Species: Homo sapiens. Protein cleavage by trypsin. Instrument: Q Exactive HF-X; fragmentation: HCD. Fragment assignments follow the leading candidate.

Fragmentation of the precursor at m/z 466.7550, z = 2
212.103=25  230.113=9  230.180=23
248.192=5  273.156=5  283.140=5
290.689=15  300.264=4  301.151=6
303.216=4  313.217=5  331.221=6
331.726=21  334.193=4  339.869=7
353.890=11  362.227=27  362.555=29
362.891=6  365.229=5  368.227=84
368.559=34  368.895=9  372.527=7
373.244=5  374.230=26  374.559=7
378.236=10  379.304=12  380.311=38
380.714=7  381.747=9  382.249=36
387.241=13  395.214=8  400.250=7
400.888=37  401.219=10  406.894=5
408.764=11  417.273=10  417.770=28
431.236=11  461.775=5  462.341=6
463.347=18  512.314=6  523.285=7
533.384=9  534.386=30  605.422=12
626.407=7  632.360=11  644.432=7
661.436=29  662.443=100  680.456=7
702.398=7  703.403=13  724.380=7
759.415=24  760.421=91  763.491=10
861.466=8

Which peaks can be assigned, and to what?
380.311 y3 +PK[Label:2H(4)]K[Label:2H(4)], 632.360 y5 +AT[Phospho], 703.403 y6 +A, 760.421 y7 +G, 380.714 y7++, 861.466 y8 +T, 431.236 y8++, 230.113 b3 +ATG, 301.151 b4 +A, 463.347 y4-H3PO4, 534.386 y5-H3PO4, 605.422 y6-H3PO4, 303.216 y6-H3PO4++, 662.443 y7-H3PO4, 331.726 y7-H3PO4++, 763.491 y8-H3PO4, 382.249 y8-H3PO4++, 212.103 b3-H2O, 283.140 b4-H2O, 273.156 a4, 417.770 precursor-H3PO4++, 230.180 int(PK[Label:2H(4)])

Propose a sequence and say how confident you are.
ATGAAT[Phospho]PK[Label:2H(4)]K[Label:2H(4)]
Assignment confidence: 99%